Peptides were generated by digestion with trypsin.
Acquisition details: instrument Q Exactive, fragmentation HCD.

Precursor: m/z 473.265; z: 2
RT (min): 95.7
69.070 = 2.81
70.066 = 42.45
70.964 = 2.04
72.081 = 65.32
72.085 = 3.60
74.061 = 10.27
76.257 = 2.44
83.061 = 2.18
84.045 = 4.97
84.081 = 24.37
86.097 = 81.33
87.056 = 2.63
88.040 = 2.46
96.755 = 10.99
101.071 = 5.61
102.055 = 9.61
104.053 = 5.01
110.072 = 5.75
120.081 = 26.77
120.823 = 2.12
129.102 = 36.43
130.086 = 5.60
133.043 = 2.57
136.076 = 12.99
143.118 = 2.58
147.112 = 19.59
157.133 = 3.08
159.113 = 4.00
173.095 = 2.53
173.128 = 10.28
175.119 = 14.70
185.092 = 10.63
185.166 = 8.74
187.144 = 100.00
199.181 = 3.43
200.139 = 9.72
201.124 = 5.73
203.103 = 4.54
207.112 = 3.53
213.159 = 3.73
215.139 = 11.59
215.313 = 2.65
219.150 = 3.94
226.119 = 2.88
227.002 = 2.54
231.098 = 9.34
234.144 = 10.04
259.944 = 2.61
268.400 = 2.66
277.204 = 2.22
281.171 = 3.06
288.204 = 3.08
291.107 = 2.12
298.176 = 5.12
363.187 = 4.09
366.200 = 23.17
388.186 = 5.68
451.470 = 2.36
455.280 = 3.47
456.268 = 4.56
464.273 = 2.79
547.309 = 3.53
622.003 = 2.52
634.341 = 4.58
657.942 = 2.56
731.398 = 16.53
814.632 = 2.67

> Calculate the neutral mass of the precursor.
The value is 944.515 Da, the product of (m/z − 1.00728) and 2.

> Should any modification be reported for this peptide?
Nope.

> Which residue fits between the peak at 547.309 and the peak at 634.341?
The match is serine (S): gap 87.032, residue mass 87.032.

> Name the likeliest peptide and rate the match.
TIPSIATDK (confidence 98%)

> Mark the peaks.
ion	m/z
immonium P	70.066
a1	74.061
immonium K-NH3	84.081
immonium L/I	86.097
immonium D	88.040
y1-H2O	129.102
y1-NH3	130.086
y1	147.112
internal SI-CO	173.128
internal PS	185.092
a2	187.144
internal SI	201.124
b2	215.139
internal IPS	298.176
y3	363.187
y7++	366.200
y5	547.309
y6	634.341
y7	731.398

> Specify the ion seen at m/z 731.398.
Assignment for m/z 731.398: y7, i.e. the last 7 residues (PSIATDK), charge 1+.

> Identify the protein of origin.
Serine-threonine kinase receptor-associated protein (TRIADDRAFT_22326, B3RSZ8, Trichoplax adhaerens), residues 313 to 321.